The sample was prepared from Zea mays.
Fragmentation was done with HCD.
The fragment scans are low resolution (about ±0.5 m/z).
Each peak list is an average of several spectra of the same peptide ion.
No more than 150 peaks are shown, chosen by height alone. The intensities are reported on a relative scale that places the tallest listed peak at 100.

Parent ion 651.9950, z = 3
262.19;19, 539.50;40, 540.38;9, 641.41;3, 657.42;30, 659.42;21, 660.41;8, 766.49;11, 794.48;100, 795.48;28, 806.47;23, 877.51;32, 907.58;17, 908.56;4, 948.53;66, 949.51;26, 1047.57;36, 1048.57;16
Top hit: LEREEHLVAAFSYFDK 99%
PTMs: none; Molecular formula: C90H132N22O27; Theoretical neutral mass: 1952.9632 Da; Share of listed intensity explained: 98%; Order not fixed by the main ion series: L1-E5, S12-F14, D15-K16
Assignments: 794.48: b6+, 948.53: y8+, 539.50: b9++, 1047.57: y9+, 877.51: y7+, 657.42: b5+, 795.48: b6+ isotope, 949.51: y8+ isotope, 806.47: y6+, 659.42: y5+, 262.19: y2+, 907.58: b7+, 1048.57: y9+ isotope, 766.49: a6+, 660.41: y5+ isotope, 908.56: b7+ isotope, 641.41: y5-H2O+